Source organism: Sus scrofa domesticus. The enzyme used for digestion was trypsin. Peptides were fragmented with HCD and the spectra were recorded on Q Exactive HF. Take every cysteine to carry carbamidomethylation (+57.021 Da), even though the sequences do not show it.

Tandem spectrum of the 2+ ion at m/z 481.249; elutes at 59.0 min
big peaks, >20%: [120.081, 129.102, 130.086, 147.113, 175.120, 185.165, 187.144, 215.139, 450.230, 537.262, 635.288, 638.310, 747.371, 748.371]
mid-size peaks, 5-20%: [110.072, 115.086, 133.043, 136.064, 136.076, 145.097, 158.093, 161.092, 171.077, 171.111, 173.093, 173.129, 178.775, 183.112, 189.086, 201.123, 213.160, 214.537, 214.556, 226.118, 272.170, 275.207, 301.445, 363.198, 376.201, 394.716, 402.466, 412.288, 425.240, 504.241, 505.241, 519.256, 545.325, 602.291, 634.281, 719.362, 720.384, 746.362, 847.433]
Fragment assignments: y1 +R 175.120; y3 +ST 363.198; y4 +S 450.230; y5 +S 537.262; y6 +T 638.310; y7(2+) +I 376.201; b4 425.240; y1-NH3 158.093; y5-H2O 519.256; a2 183.112
Likeliest peptide: [Gln->pyro-Glu]-QVITSSSTR
Certainty: 0.99
PTMs: cyclisation to pyroglutamate on the N-terminus; Calculated mass: 960.4876 Da; Matched intensity: 30%; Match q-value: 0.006; Neutral mass: 960.483 Da